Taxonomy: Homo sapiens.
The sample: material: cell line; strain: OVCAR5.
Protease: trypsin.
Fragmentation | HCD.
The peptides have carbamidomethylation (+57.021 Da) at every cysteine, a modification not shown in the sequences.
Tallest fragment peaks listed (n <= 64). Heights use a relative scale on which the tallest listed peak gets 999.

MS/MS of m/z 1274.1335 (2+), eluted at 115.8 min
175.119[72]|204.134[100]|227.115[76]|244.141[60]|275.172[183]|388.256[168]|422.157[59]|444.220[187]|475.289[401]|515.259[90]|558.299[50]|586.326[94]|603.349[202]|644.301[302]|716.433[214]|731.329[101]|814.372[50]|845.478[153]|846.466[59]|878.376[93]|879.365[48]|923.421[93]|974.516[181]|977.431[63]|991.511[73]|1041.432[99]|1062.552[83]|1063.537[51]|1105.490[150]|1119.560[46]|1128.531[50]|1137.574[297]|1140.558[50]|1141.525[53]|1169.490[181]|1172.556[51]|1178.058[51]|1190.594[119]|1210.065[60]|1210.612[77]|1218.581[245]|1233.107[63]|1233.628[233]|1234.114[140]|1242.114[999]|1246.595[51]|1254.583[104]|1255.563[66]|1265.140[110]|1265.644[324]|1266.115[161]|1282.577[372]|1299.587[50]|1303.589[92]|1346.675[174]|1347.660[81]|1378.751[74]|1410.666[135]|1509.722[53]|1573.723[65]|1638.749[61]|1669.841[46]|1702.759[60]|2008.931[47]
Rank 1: SRAEAESM(ox)YQIKYEELQSLAGK, fairly high, 90%
Matched intensity: 58%
Bonds covered: 18 of 21
Organism: Homo sapiens
Order not shown by the fragments: S1-R2, A3-E4, G21-K22
Explained peaks:
175.119[72] <unknown>|204.134[100] <y2>|227.115[76] <b2-NH3>|244.141[60] <b2>|275.172[183] <y3>|388.256[168] <y4>|422.157[59] <internal-YEE>|444.220[187] <b4>|475.289[401] <y5>|515.259[90] <b5>|558.299[50] <unknown>|586.326[94] <y6-NH3>|603.349[202] <y6>|644.301[302] <b6>|716.433[214] <y7>|731.329[101] <b7>|814.372[50] <b8-CH4SO>|845.478[153] <y8>|846.466[59] <unknown>|878.376[93] <b8>|879.365[48] <unknown>|923.421[93] <unknown>|974.516[181] <y9>|977.431[63] <b9-CH4SO>|991.511[73] <unknown>|1041.432[99] <b9>|1062.552[83] <unknown>|1063.537[51] <unknown>|1105.490[150] <b10-CH4SO>|1119.560[46] <y10-H2O>|1128.531[50] <b19-NH3²⁺>|1137.574[297] <y10>|1140.558[50] <unknown>|1141.525[53] <unknown>|1169.490[181] <b10>|1172.556[51] <b20²⁺>|1178.058[51] <unknown>|1190.594[119] <unknown>|1210.065[60] <unknown>|1210.612[77] <unknown>|1218.581[245] <b11-CH4SO>|1233.107[63] <unknown>|1233.628[233] <unknown>|1234.114[140] <unknown>|1242.114[999] <unknown>|1246.595[51] <unknown>|1254.583[104] <a11>|1255.563[66] <unknown>|1265.140[110] <unknown>|1265.644[324] <unknown>|1266.115[161] <unknown>|1282.577[372] <b11>|1299.587[50] <unknown>|1303.589[92] <unknown>|1346.675[174] <b12-CH4SO>|1347.660[81] <unknown>|1378.751[74] <y12>|1410.666[135] <b12>|1509.722[53] <unknown>|1573.723[65] <b13>|1638.749[61] <unknown>|1669.841[46] <unknown>|1702.759[60] <b14>|2008.931[47] <unknown>